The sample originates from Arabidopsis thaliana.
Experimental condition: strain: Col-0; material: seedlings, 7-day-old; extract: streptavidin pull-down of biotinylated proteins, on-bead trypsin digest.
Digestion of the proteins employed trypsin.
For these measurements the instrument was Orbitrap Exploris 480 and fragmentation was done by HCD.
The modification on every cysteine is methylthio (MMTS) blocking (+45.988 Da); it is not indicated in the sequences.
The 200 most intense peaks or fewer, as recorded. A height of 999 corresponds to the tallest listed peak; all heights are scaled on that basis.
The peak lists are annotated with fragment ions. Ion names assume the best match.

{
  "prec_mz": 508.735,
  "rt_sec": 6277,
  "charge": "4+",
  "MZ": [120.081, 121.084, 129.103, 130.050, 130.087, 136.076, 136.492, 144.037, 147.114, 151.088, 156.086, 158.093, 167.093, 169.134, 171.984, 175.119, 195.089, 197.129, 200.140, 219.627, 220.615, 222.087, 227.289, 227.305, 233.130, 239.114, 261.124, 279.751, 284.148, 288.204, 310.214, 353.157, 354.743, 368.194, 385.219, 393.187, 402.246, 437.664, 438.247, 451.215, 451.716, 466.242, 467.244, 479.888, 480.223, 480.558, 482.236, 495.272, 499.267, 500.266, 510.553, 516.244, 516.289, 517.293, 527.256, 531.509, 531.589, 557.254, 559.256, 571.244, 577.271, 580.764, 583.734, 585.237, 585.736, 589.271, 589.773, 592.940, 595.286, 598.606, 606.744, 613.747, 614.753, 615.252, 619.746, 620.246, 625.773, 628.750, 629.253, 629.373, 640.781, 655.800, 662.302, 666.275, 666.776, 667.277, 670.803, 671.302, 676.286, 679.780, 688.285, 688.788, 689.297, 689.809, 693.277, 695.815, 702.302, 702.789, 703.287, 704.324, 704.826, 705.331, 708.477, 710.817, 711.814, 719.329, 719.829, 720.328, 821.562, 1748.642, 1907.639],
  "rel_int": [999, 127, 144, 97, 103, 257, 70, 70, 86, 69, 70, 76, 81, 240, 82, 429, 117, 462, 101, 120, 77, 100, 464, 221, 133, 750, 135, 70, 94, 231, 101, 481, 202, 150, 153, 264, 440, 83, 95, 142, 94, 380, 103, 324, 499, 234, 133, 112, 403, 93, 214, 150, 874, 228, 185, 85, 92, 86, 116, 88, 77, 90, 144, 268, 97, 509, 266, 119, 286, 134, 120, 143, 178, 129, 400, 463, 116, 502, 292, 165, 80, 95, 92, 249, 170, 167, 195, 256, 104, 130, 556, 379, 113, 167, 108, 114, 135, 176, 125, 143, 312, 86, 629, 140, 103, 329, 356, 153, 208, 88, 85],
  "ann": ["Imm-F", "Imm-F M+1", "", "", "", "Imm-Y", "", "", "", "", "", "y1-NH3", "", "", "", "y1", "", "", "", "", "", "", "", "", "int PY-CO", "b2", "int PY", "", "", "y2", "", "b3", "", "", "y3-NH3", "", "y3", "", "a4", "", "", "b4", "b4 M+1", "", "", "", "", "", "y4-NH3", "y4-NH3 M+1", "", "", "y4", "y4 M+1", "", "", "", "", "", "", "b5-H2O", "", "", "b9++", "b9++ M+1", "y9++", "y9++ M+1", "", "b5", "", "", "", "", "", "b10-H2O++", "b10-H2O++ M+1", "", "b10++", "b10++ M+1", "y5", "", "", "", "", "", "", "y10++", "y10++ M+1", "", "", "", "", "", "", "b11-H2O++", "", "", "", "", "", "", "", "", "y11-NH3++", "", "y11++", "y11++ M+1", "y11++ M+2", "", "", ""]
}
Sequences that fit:
- THNLEPYFESFINNLR and a calcium ion in place of two protons (+37.947 Da), position not fixed by the fragments (90%)
From protein: Keratin, type II cytoskeletal 1 (KRT1, P04264)
Position in protein: 224-239
Observed mass: 2030.911 Da